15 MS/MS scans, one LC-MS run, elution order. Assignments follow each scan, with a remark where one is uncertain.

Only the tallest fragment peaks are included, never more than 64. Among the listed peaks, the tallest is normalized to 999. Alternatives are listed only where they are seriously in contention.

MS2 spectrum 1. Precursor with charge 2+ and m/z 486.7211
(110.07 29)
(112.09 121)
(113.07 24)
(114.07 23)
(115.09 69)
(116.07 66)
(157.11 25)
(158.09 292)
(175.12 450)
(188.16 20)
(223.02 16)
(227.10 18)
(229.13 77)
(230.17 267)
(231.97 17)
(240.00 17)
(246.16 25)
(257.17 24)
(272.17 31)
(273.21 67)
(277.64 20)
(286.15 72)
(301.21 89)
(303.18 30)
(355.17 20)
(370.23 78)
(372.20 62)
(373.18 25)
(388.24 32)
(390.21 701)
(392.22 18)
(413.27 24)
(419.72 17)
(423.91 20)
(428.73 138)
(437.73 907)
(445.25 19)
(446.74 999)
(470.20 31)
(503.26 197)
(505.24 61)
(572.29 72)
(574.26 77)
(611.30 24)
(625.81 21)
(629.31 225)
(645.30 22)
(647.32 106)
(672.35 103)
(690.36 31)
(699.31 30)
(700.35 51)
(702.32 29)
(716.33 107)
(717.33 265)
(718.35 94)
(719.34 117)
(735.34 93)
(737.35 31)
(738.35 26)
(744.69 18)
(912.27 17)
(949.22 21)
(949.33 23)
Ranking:
1. [TMT6plex]-AS[Phospho]DSGAR [85%]
2. [TMT6plex]-ASDS[Phospho]GAR [10%]
The doubt is over which residue is modified.
Peak labels for the first candidate: imm. R-NH3 at 112.09, y1-H2O at 157.11, y1-NH3 at 158.09, y1 at 175.12, y2-NH3 at 229.13, cleaved tag at 230.17, y2 at 246.16, a1 at 273.21, y3-NH3 at 286.15, b1 at 301.21, y3 at 303.18, b2-H3PO4 at 370.23, y4-H2O at 372.20, y4-NH3 at 373.18, y4 at 390.21, precursor-H3PO4²⁺ at 437.73, y5 at 505.24, b4-H3PO4 at 572.29, y6-H3PO4 at 574.26, b5-H3PO4 at 629.31

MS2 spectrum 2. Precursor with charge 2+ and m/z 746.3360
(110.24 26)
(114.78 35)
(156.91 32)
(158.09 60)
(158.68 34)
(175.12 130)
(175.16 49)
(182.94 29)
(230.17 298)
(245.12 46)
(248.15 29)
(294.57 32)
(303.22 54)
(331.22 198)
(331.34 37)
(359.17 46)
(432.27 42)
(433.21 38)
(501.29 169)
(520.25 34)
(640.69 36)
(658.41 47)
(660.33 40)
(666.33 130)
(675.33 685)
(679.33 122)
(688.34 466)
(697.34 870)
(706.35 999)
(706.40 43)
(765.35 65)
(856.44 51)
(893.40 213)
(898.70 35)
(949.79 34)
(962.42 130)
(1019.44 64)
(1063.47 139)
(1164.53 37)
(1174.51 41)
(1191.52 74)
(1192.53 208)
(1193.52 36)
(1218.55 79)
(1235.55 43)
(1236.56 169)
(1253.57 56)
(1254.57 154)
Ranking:
1. [TMT6plex]-TTS[Phospho]GAASSSGGGSR [98%]
Peak labels: y1-NH3 at 158.09, y1 at 175.12, cleaved tag at 230.17, y2-NH3 at 245.12, a1 at 303.22, b1 at 331.22, y4-NH3 at 359.17, b2 at 432.27, y5 at 433.21, b3-H3PO4 at 501.29, y6 at 520.25, precursor-H3PO4²⁺ at 697.34, y9 at 765.35, y11 at 893.40, y12-H3PO4 at 962.42, y13-H3PO4 at 1063.47

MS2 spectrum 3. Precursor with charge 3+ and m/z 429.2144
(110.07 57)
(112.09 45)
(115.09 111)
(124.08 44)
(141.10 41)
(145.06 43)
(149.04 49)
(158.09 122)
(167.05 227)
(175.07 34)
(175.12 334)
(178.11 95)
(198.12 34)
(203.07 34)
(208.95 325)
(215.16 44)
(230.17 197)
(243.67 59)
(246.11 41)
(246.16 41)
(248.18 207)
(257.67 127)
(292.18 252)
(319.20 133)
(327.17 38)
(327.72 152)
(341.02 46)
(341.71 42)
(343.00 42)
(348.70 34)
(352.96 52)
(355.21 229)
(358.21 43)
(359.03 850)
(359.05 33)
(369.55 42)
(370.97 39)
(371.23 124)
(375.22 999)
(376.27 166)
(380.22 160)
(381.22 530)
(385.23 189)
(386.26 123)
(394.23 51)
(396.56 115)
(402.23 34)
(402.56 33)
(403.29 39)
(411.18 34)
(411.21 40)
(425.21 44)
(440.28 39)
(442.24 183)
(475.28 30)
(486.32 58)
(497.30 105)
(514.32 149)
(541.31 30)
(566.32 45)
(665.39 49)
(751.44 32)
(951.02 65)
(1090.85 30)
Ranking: unknown

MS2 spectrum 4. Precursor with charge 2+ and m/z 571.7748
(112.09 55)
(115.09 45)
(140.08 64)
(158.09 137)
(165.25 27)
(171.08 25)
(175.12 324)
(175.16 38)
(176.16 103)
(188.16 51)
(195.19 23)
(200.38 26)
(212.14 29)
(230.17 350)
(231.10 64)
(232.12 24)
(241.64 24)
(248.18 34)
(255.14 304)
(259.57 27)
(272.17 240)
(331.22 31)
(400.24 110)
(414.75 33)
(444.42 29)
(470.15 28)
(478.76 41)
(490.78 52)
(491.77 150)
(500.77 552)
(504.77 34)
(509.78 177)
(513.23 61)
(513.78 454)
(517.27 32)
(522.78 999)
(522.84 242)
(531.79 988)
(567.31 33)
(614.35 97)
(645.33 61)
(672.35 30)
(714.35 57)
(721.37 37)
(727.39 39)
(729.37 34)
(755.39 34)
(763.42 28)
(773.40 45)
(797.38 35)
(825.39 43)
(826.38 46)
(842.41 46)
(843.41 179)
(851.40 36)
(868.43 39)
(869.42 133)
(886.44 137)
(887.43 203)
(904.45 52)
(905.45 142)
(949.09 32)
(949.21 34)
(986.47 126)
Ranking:
1. [TMT6plex]-TS[Phospho]QGSTPR [95%]
Peak labels: imm. R-NH3 at 112.09, y1-NH3 at 158.09, y1 at 175.12, cleaved tag at 230.17, y2-NH3 at 255.14, y2 at 272.17, b1 at 331.22, b2-H3PO4 at 400.24, y5 at 517.27, precursor-H3PO4²⁺ at 522.78, y6 at 645.33, b5-H3PO4 at 672.35, y7-H3PO4 at 714.35, b6-H3PO4 at 773.40

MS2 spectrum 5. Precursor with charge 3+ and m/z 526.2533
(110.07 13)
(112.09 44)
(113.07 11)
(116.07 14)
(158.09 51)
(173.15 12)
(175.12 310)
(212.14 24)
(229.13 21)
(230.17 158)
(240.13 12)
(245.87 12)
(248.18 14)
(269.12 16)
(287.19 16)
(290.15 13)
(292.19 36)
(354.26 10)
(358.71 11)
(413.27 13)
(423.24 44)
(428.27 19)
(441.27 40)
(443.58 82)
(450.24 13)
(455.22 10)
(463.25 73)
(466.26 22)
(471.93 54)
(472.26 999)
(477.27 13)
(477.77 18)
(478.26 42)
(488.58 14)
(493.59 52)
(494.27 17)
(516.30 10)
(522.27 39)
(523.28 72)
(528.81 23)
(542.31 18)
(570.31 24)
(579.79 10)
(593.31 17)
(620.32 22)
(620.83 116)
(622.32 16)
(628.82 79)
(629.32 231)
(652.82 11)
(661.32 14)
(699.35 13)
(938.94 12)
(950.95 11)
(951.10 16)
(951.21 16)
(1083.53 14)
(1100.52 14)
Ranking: unknown

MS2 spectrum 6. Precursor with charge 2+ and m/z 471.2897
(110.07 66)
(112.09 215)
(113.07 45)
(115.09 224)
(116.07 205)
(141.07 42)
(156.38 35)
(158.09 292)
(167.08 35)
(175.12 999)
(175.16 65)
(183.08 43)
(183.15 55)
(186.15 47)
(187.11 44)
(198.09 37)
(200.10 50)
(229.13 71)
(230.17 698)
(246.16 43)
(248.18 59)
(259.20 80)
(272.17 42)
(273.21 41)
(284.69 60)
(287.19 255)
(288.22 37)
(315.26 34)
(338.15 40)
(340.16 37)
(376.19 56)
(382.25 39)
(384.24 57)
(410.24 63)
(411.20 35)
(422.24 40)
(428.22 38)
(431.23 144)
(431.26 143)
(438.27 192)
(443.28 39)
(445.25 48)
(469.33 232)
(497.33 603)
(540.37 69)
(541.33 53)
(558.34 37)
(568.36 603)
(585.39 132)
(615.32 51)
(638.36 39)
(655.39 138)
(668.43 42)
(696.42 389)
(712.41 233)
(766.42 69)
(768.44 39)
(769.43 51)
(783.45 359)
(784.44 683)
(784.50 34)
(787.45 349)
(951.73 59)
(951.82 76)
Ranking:
1. [TMT6plex]-GPLAQAR [90%]
Peak labels: imm. R-NH3 at 112.09, y1-NH3 at 158.09, y1 at 175.12, internal AQ at 200.10, y2-NH3 at 229.13, cleaved tag at 230.17, y2 at 246.16, a1 at 259.20, b1 at 287.19, b2 at 384.24, internal PLAQ at 410.24, y4-NH3 at 428.22, y4 at 445.25, a3 at 469.33, b3 at 497.33, a4 at 540.37, y5 at 558.34, b4 at 568.36, y6-NH3 at 638.36, y6 at 655.39, a5 at 668.43, b5 at 696.42

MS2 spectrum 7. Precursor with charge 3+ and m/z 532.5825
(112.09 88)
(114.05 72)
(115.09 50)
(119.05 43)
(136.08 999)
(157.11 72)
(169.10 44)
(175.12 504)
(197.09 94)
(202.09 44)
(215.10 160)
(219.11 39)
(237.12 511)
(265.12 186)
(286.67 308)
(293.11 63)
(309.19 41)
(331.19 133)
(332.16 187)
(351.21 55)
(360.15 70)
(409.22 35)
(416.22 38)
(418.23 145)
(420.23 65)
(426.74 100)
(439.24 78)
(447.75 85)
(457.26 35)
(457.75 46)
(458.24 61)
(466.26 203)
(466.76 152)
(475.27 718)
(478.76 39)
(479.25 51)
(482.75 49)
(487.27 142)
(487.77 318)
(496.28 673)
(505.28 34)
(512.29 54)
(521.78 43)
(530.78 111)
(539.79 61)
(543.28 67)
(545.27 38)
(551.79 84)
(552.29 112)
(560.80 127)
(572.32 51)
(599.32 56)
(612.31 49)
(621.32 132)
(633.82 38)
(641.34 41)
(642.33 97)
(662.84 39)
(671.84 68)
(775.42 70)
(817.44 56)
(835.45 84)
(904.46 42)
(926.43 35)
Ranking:
1. [Acetyl]-ATYEPPRS[Phospho]PGSRR [99%]
Peak labels: imm. R-NH3 at 112.09, b1 at 114.05, imm. Y at 136.08, y1-H2O at 157.11, y1 at 175.12, b2-H2O at 197.09, b2 at 215.10, internal TY-CO at 237.12, internal TY at 265.12, y5²⁺ at 286.67, internal YE at 293.11, internal PPR at 351.21, b3-H2O at 360.15, y8-H3PO4²⁺ at 447.75, y4-H2O at 457.26, y4-NH3 at 458.24, y4 at 475.27, y9-H3PO4²⁺ at 496.28, y9²⁺ at 545.27, y10-H3PO4²⁺ at 560.80, y5 at 572.32, y6-H3PO4 at 641.34, y11-H3PO4²⁺ at 642.33, b8-H3PO4 at 926.43

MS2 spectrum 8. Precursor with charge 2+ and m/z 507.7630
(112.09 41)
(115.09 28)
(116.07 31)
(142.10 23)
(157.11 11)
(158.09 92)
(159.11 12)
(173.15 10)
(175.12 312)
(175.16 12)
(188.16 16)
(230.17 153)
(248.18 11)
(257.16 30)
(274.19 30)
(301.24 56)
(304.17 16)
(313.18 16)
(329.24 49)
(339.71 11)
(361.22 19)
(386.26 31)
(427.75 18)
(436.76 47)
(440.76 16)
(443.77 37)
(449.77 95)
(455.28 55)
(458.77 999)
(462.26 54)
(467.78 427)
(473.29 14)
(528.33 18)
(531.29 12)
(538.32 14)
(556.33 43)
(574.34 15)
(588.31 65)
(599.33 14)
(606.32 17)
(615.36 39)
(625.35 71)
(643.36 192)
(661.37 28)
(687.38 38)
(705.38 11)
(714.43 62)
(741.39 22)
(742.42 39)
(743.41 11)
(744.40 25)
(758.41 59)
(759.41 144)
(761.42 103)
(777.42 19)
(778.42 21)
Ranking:
1. [TMT6plex]-VGS[Phospho]TSVR [85%]
2. another sequence or form [15%]
Peak labels: imm. R-NH3 at 112.09, y1-H2O at 157.11, y1-NH3 at 158.09, y1 at 175.12, cleaved tag at 230.17, y2-NH3 at 257.16, y2 at 274.19, a1 at 301.24, b1 at 329.24, y3 at 361.22, b2 at 386.26, b3-H3PO4 at 455.28, precursor-H3PO4²⁺ at 458.77, y4 at 462.26, y5-H3PO4 at 531.29, b4-H3PO4 at 556.33, y6-H3PO4 at 588.31, b5-H3PO4 at 643.36, b6-H3PO4 at 742.42

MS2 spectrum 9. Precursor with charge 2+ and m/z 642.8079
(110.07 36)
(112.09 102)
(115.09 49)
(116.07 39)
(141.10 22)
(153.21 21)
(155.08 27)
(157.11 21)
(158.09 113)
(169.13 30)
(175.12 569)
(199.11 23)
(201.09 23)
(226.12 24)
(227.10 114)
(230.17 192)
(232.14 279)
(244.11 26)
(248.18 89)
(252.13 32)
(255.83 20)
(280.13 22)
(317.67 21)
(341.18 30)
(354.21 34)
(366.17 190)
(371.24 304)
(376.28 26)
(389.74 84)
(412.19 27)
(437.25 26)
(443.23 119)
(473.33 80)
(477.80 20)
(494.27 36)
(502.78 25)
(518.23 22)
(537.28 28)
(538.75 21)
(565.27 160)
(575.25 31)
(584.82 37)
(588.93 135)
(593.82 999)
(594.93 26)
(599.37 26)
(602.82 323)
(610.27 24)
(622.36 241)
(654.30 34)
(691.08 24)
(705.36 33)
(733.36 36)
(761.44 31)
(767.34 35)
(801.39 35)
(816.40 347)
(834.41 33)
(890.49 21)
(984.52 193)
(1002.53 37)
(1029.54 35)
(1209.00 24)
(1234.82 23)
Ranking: not identified

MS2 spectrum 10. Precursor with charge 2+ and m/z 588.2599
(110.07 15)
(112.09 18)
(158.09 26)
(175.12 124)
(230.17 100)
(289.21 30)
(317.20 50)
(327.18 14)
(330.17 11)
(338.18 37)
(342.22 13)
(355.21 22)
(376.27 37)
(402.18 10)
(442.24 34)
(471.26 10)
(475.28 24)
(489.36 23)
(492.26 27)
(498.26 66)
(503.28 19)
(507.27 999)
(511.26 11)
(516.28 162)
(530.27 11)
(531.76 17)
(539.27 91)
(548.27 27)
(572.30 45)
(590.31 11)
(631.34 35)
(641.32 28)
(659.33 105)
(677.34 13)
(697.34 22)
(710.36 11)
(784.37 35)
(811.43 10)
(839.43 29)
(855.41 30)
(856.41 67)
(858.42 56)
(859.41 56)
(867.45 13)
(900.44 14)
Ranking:
1. [TMT6plex]-SWSS[Phospho]PM[Oxidation]R [70%]
2. [TMT6plex]-SWS[Phospho]SPM[Oxidation]R [10%]
3. another sequence or form [20%]
The doubt is over which residue is modified.
Peak labels for the first candidate: imm. R-NH3 at 112.09, y1-NH3 at 158.09, y1 at 175.12, cleaved tag at 230.17, a1 at 289.21, b1 at 317.20, y3-CH4SO at 355.21, y3-NH3 at 402.18, a2 at 475.28, b2 at 503.28, precursor-H3PO4²⁺ at 539.27, b3-H2O at 572.30, b3 at 590.31, b4-H3PO4 at 659.33

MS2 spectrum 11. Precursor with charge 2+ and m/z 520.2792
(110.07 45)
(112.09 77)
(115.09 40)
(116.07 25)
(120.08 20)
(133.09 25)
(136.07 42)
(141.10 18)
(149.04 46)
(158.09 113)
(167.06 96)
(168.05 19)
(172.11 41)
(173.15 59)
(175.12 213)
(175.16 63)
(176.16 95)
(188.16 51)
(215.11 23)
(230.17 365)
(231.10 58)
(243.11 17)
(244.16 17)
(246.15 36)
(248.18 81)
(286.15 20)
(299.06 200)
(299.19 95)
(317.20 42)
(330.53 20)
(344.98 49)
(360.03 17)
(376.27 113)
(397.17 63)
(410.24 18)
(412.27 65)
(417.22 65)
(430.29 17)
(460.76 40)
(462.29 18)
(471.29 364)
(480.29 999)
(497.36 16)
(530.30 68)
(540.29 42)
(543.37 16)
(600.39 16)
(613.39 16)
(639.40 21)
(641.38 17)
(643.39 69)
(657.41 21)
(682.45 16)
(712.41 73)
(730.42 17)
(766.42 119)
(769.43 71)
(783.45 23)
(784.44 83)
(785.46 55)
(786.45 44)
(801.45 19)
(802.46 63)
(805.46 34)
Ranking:
1. [TMT6plex]-S[Phospho]LLGGAGR [90%]
Peak labels: imm. R-NH3 at 112.09, y1-NH3 at 158.09, y1 at 175.12, y2-NH3 at 215.11, cleaved tag at 230.17, internal GGAG at 243.11, y3-NH3 at 286.15, b1 at 397.17, b2-H3PO4 at 412.27, y5 at 417.22, precursor-H3PO4²⁺ at 471.29, y6 at 530.30, b5-H3PO4 at 639.40, y7 at 643.39

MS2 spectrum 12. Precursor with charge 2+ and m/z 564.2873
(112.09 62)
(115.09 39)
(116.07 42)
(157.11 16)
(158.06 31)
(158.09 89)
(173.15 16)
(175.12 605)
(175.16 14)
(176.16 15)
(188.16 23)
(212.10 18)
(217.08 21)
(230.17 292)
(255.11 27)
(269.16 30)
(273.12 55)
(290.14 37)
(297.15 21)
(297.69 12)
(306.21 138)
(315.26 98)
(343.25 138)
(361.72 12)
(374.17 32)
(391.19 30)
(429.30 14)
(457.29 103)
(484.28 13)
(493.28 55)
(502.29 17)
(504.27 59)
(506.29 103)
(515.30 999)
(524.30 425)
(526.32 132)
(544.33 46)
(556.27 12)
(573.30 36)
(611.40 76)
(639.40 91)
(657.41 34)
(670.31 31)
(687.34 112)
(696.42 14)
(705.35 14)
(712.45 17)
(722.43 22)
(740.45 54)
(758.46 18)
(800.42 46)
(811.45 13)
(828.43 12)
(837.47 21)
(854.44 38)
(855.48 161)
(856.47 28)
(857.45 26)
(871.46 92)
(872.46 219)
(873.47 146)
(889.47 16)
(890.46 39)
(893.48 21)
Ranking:
1. [TMT6plex]-INS[Phospho]LTDR [90%]
Peak labels: imm. R-NH3 at 112.09, y1-H2O at 157.11, y1-NH3 at 158.09, y1 at 175.12, internal TD at 217.08, cleaved tag at 230.17, y2-NH3 at 273.12, y2 at 290.14, a1 at 315.26, b1 at 343.25, y3-NH3 at 374.17, y3 at 391.19, a2 at 429.30, b2 at 457.29, y4 at 504.27, precursor-H3PO4²⁺ at 515.30, b3-H3PO4 at 526.32, y5-H3PO4 at 573.30, b4-H3PO4 at 639.40, y6-H3PO4 at 687.34, b5-H3PO4 at 740.45, b6-H3PO4 at 855.48

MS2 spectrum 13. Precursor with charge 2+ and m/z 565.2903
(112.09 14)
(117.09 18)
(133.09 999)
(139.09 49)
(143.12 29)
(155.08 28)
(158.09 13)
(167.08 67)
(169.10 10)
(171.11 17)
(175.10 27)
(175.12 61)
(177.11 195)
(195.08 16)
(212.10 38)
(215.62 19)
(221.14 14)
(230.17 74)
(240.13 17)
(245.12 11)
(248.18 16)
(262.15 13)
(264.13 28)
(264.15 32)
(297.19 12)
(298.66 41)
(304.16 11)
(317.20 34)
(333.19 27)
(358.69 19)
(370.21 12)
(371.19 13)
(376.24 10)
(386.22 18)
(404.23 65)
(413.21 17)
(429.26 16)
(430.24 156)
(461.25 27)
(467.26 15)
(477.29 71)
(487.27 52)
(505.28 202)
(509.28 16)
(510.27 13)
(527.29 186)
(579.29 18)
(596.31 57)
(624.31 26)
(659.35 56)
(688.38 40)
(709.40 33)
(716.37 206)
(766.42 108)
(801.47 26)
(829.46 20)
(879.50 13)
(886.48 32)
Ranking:
1. [TMT6plex]-RFS[Phospho]PASR [70%]
2. another sequence or form [30%]
Peak labels: imm. R-NH3 at 112.09, y1-NH3 at 158.09, y1 at 175.12, y4²⁺ at 215.62, cleaved tag at 230.17, y2-NH3 at 245.12, y2 at 262.15, y3 at 333.19, y4-NH3 at 413.21, y4 at 430.24

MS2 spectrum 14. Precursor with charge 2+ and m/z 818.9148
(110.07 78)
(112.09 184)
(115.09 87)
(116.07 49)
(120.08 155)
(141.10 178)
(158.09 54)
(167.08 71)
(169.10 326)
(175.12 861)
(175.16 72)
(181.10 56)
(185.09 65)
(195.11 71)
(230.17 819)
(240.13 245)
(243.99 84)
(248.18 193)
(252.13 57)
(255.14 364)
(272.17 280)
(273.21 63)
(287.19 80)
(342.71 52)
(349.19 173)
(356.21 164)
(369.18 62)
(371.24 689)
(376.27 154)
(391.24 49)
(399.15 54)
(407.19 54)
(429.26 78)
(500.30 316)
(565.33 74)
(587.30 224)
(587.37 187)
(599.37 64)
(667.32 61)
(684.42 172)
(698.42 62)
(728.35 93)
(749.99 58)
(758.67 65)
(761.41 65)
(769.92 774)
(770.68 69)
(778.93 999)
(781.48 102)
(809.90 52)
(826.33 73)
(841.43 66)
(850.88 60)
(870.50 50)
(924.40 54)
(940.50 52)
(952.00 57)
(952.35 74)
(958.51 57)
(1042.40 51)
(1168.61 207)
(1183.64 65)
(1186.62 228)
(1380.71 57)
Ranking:
1. [TMT6plex]-GS[Phospho]GSNNIVLDVPR [90%]
Peak labels: imm. R-NH3 at 112.09, y1-NH3 at 158.09, y1 at 175.12, cleaved tag at 230.17, y2-NH3 at 255.14, y2 at 272.17, b1 at 287.19, b2-H3PO4 at 356.21, y3 at 371.24, y6 at 698.42, b6-H3PO4 at 728.35, precursor-H3PO4²⁺ at 769.92, precursor-H2O²⁺ at 809.90, b6 at 826.33, b7-H3PO4 at 841.43, b8-H3PO4 at 940.50, b10-H3PO4 at 1168.61, y11 at 1183.64

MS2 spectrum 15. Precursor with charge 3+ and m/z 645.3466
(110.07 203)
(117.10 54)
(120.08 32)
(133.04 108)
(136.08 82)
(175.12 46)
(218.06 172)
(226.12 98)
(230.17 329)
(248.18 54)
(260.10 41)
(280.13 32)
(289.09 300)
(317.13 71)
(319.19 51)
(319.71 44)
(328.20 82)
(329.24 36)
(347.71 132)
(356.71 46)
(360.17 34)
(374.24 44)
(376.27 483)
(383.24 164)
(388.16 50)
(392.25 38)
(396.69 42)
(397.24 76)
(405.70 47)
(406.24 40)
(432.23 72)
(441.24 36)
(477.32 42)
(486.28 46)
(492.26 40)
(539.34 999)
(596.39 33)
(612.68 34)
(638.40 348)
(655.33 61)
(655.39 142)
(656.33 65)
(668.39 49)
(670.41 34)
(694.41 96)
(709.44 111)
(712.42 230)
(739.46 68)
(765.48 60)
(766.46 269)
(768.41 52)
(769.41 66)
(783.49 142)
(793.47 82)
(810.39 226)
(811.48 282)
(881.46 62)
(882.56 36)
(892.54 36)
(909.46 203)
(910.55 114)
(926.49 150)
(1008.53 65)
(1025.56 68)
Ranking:
1. [TMT6plex]-ATC[Carbamidomethyl]FTVVAAS[Phospho]QLK[TMT6plex] [25%]
2. another sequence or form [75%]
Peak labels: imm. F at 120.08, imm. C(cam) at 133.04, cleaved tag at 230.17, y1 at 376.27, precursor-H3PO4³⁺ at 612.68, y12-H3PO4²⁺ at 768.41, b5 at 810.39, a6 at 881.46, b6 at 909.46, y6 at 926.49, b7 at 1008.53, y7 at 1025.56

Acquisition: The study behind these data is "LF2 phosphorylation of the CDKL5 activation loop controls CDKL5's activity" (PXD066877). Organism of origin: Chlamydomonas reinhardtii. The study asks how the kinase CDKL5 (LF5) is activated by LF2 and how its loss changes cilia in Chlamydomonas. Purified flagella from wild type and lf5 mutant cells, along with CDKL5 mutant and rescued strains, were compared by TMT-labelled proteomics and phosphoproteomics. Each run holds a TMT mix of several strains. Experimental condition: method: TMT 6-plex, Q Exactive Plus. Protein digestion was performed with trypsin. How were the ions fragmented? By HCD.